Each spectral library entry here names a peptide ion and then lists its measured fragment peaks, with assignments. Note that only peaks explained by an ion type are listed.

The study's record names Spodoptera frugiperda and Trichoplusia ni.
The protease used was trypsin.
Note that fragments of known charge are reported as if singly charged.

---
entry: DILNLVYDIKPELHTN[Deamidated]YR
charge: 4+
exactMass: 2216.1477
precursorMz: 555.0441
x: [110.071, 136.076, 175.119, 185.165, 200.139, 201.123, 211.107, 213.159, 227.102, 228.134, 229.118, 242.186, 279.096, 327.202, 338.181, 341.217, 346.166, 378.166, 392.183, 393.697, 402.703, 453.210, 491.250, 691.313, 693.316, 775.389, 804.404, 1012.485, 1030.492, 1158.592, 1271.672]
h: [78, 151, 71, 67, 196, 1000, 66, 36, 31, 366, 173, 42, 78, 43, 769, 84, 25, 102, 16, 16, 18, 27, 20, 38, 30, 32, 23, 45, 512, 127, 38]
ann: ["H immonium", "Y immonium", "y1", "internal-LV-CO", "internal-LN-CO", "a2", "b2-H2O", "internal-LV", "internal-PE", "internal-LN", "b2", "internal-IK", "internal-YD", "internal-NLV", "y2", "internal-ILN", "y5^2", "internal-VYD", "internal-YDI", "y6-H2O^2", "y6^2", "y3", "internal-LVYD", "y5", "internal-PELHTN[Deamidated]", "y12^2", "y6", "y8-H2O", "y8", "y9", "y10"]
Assignment confidence: 0.99

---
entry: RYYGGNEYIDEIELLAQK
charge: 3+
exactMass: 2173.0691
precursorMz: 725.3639
x: [129.102, 130.086, 136.076, 147.113, 199.181, 200.103, 201.124, 215.139, 217.082, 225.123, 227.176, 229.118, 243.134, 245.077, 257.161, 258.144, 275.172, 299.139, 327.134, 338.210, 346.208, 356.218, 358.162, 459.293, 483.236, 487.204, 540.256, 572.376, 597.277, 701.419, 711.319, 814.502, 823.341, 840.363, 943.546, 975.433, 1003.426, 1058.574, 1088.522, 1116.510, 1171.651, 1231.537, 1360.583]
h: [106, 87, 931, 188, 32, 53, 44, 72, 42, 28, 34, 76, 120, 160, 64, 136, 93, 64, 47, 29, 297, 82, 103, 162, 48, 102, 46, 130, 57, 197, 211, 97, 42, 1000, 29, 131, 433, 216, 105, 76, 53, 148, 185]
ann: ["y1-H2O", "y1-NH3", "Y immonium", "y1", "internal-LL-CO", "internal-AQ", "internal-ID-CO", "internal-EI-CO", "internal-DE-CO", "internal-EI-H2O", "internal-LL", "internal-ID", "internal-EI", "internal-DE", "y2-H2O", "y2-NH3", "y2", "b5^2", "internal-YY", "internal-IEL-H2O", "y3", "internal-IEL", "internal-IDE", "y4", "b3", "internal-DEIE", "b4", "y5", "b5", "y6", "b6", "y7", "b7-NH3", "b7", "y8", "a8", "b8", "y9", "a9", "b9", "y10", "b10", "b11"]
Assignment confidence: 0.99

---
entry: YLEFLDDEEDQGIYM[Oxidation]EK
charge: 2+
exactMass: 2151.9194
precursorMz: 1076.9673
x: [120.081, 129.102, 130.086, 136.076, 147.113, 215.138, 229.118, 233.165, 243.133, 245.076, 249.123, 249.160, 258.145, 261.160, 276.156, 277.119, 277.155, 311.106, 344.146, 359.192, 372.191, 376.187, 378.201, 390.202, 406.197, 423.191, 489.145, 522.256, 525.275, 553.267, 586.253, 692.364, 699.339, 756.360, 820.418, 867.395, 935.448, 999.441, 1064.486, 1128.485, 1193.532, 1257.538, 1308.555, 1372.557, 1423.583, 1487.579, 1536.670, 1600.675, 1747.739]
h: [182, 78, 48, 750, 101, 35, 54, 116, 166, 42, 137, 1000, 112, 77, 98, 185, 811, 41, 48, 109, 65, 46, 46, 190, 445, 202, 42, 280, 66, 90, 426, 139, 58, 198, 71, 107, 95, 100, 48, 72, 67, 42, 94, 82, 188, 137, 57, 46, 32]
ann: ["F immonium", "y1-H2O", "y1-NH3", "Y immonium", "y1", "internal-LE-CO", "internal-LD", "internal-FL-CO", "internal-LE", "internal-DE", "internal-EF-CO", "a2", "y2-H2O", "internal-FL", "y2", "internal-EF", "b2", "internal-YM[Oxidation]", "internal-LDD", "y3-CH4SO", "internal-LEF-H2O", "internal-FLD", "a3", "internal-LEF", "b3", "y3", "internal-DDEE", "y4-CH4SO", "a4", "b4", "y4", "y6-CH4SO", "y5", "y6", "y7-CH4SO", "y7-NH3", "y8-CH4SO", "y8", "y9-CH4SO", "y9", "y10-CH4SO", "y10", "y11-CH4SO", "y11", "y12-CH4SO", "y12", "y13-CH4SO", "y13", "y14"]
Assignment confidence: 0.99